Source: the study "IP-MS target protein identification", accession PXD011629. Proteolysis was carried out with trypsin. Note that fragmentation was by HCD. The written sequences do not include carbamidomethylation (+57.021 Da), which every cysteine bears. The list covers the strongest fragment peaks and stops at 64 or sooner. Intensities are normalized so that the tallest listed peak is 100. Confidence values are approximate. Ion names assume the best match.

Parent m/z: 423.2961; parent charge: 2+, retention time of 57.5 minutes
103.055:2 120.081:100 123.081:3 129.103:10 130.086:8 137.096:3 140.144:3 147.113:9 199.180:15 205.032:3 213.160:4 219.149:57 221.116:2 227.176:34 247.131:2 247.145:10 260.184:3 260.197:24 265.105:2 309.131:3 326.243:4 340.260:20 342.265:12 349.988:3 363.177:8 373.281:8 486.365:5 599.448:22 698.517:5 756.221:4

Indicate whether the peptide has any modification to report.
Negative.

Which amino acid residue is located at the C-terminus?
It is lysine (K).

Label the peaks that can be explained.
immonium F (120.081); y1-18 (129.103); y1-17 (130.086); y1 (147.113); int(LL-28) (199.180); int(VL) (213.160); a2 (219.149); int(LL) (227.176); b2 (247.145); y2 (260.197); int(VLL) (326.243); int(LLI) (340.260); y3 (373.281); y4 (486.365); y5 (599.448); y6 (698.517)

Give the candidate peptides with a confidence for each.
1. FVLLILK (99%)

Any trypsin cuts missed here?
The peptide contains none.

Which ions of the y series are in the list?
y1, y2, y3, y4, y5 and y6.

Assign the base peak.
m/z 120.081 is immonium F: the immonium ion of phenylalanine.